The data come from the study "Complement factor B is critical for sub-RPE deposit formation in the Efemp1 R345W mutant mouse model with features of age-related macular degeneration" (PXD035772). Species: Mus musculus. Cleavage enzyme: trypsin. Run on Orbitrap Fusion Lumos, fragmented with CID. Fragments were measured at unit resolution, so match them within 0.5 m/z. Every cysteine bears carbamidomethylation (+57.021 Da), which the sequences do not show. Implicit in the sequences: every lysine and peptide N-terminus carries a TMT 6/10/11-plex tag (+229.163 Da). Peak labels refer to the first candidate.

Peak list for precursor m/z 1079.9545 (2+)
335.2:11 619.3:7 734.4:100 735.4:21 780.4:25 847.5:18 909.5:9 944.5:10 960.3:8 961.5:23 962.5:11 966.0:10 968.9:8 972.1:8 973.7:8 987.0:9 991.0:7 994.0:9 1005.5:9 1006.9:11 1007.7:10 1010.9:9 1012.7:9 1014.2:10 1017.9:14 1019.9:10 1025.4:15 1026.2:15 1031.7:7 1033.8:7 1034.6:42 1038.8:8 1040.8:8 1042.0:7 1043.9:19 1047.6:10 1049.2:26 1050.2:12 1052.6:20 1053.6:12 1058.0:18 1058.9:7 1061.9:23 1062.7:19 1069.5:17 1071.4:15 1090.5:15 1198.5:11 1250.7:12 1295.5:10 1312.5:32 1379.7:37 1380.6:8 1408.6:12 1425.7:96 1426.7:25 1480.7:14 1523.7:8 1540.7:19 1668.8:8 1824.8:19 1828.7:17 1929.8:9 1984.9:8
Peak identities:
335.2  y2 +CR
780.4  y6
909.5  y7 +E
1069.5  y8 +C
1198.5  y9 +E
1312.5  y10 +N
1425.7  y11 +I
1540.7  y12 +D
1668.8  y13 +Q
1828.7  y14 +C
619.3  b3 +TCQ
734.4  b4 +D
847.5  b5 +I
961.5  b6 +N
1090.5  b7 +E
1250.7  b8 +C
1379.7  b9 +E
1480.7  b10 +T
1824.8  b13 +TNE
1984.9  b14 +C
1295.5  y10-NH3
1408.6  y11-NH3
1523.7  y12-NH3
944.5  b6-NH3
735.4  b4 13C
962.5  b6 13C
1380.6  b9 13C
1426.7  y11 13C
Peptide candidates:
* TCQDINECETTNECR	very strong, 99%
Modified residues: only the fixed ones
Elemental formula: C79[13C]4H136N25[15N]O35S3
Calculated monoisotopic mass: 2157.8928 Da
Precursor error: +0.8 ppm
Bonds covered: 12 of 14
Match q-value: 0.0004
Observed mass: 2157.894 Da